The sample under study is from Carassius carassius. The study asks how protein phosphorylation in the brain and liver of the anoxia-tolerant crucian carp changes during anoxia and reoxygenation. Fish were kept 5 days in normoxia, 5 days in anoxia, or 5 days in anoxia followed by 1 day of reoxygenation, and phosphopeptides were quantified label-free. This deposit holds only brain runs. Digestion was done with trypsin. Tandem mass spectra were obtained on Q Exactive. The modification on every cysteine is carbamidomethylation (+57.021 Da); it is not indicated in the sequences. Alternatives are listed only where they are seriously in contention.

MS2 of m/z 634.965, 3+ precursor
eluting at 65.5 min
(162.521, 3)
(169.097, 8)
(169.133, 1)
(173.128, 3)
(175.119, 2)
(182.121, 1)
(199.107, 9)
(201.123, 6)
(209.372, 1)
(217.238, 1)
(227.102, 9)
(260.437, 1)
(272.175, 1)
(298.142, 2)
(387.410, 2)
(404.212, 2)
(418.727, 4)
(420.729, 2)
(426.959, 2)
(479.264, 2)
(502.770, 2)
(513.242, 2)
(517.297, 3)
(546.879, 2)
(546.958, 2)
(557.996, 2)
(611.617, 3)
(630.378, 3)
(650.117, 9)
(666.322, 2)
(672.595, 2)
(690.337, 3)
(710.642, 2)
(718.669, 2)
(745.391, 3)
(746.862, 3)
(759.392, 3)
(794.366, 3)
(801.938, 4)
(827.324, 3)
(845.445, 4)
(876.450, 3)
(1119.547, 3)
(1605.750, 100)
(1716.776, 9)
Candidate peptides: {"APEPEEMDKDMILQEK": "high, 99%"}
Molecular formula: C80H131N19O30S2
Monoisotopic mass: 1901.8751 Da
Protein match: Septin (septin2, A0A6P6JRS1)
Measured neutral mass: 1901.873 Da
Assigned peaks: 404.21 = y3+; 517.30 = y4+; 630.38 = y5+; 876.45 = y7+; 502.77 = y8++; 690.34 = y11++; 1605.75 = y13+; 169.10 = b2+; 298.14 = b3+; 794.37 = y13-H2O++; 1716.78 = y14-H2O+; 199.11 = internal-PE-CO; 227.10 = internal-PE